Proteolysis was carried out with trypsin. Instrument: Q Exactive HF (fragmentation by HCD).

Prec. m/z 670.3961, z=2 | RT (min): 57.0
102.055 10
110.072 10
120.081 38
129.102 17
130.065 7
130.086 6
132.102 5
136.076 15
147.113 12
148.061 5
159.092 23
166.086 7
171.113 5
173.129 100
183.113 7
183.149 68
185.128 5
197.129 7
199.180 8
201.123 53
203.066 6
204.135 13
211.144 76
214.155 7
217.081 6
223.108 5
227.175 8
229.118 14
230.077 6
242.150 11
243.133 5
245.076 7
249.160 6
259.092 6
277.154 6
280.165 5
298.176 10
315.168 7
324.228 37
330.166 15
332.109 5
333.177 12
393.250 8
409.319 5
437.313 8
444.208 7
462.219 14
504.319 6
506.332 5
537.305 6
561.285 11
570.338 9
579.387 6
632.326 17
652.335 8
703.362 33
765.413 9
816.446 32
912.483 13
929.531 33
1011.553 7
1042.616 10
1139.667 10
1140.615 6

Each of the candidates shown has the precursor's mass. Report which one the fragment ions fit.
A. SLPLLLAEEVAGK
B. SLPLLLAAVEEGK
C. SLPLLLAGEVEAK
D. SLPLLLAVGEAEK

B fits best. b and y ions with a match: 11 for A, 14 for B, 10 for C and 10 for D.

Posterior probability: 0.99
Assigned peaks: y1 (147.113), y2 (204.135), y3 (333.177), y4 (462.219), y5 (561.285), y6 (632.326), y7 (703.362), y8 (816.446), y9 (929.531), y10 (1042.616), y11 (1139.667), y11++ (570.338), b2 (201.123), b3 (298.176), y1-H2O (129.102), y1-NH3 (130.086), y3-H2O (315.168), y4-H2O (444.208), b2-H2O (183.113), b3-H2O (280.165), b4-H2O (393.250), b5-H2O (506.332), a2 (173.129), internal-AV (171.113), internal-LP-CO (183.149), internal-LA (185.128), internal-LL-CO (199.180), internal-LP (211.144), internal-LL (227.175), internal-VE (229.118), internal-AAV (242.150), internal-EE (259.092), internal-LPL (324.228), internal-LPLL (437.313), internal-PLLLAA (579.387), immonium E (102.055)